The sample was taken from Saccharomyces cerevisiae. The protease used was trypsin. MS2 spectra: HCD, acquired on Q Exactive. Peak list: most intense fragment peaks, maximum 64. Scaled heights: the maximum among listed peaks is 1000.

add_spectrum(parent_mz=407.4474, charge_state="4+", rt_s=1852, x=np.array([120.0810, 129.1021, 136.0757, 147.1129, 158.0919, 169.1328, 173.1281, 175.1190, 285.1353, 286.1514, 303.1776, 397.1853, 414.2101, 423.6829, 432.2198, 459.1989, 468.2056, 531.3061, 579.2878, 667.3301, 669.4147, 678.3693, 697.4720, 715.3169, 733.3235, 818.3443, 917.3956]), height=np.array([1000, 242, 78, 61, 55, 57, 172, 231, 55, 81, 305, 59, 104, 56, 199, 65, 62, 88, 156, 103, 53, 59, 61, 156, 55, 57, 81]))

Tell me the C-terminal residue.
It is arginine (R).

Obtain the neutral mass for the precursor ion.
In daltons, 1625.760, from (m/z − 1.00728) × 4.

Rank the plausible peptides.
EDIHTHMAIFEQR
Posterior probability: 0.99

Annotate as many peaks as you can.
175.12 y1
303.18 y2
432.22 y3
579.29 y4
733.32 b6
468.21 b8^2
158.09 y1-NH3
286.15 y2-NH3
414.21 y3-H2O
715.32 b6-H2O
423.68 b7-H2O^2
917.40 b8-H2O
459.20 b8-H2O^2
120.08 Imm-F

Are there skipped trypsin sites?
None were missed.

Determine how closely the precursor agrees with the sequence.
Theoretical m/z = 407.4478, thus error = -0.9 ppm.

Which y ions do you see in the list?
y1, y2, y3 and y4.